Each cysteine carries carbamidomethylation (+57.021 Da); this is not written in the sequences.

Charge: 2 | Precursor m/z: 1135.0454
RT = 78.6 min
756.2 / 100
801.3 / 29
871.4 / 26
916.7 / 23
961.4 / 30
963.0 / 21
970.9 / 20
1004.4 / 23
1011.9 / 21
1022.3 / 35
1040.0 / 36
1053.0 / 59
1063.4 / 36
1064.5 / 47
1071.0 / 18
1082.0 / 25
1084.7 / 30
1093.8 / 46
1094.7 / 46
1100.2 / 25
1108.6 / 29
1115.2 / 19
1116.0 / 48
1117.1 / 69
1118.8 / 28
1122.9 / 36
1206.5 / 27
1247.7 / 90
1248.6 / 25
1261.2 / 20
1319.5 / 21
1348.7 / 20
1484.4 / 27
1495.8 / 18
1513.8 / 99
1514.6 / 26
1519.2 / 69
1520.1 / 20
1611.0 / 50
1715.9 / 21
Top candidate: SEILESFDTPSPPIPSFDYK
Confidence in the match: good, 90%
Modified residues: none | Chemical formula: C105H153N21O35 | Backbone bonds with an ion: 6 of 19 | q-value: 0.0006 | Measured neutral mass: 2268.076 Da | Residues whose order the peaks leave open: S1-I3, L4-S6, F7-D8, P10-S11, P12-I14, P15-K20
Assigned peaks: 756.2 y6+, 970.9 y17++, 1004.4 b9-H2O+, 1022.3 b9+, 1063.4 y9+, 1206.5 b11+, 1247.7 y11+, 1248.6 y11+ 13C, 1348.7 y12+, 1495.8 b14-H2O+, 1513.8 b14+, 1514.6 b14+ 13C, 1611.0 y14+

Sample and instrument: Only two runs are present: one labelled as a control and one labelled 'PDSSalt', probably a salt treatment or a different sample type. Digestion was done with trypsin. Dissociation method: CID. Expect fragment mass errors of up to 0.5 m/z.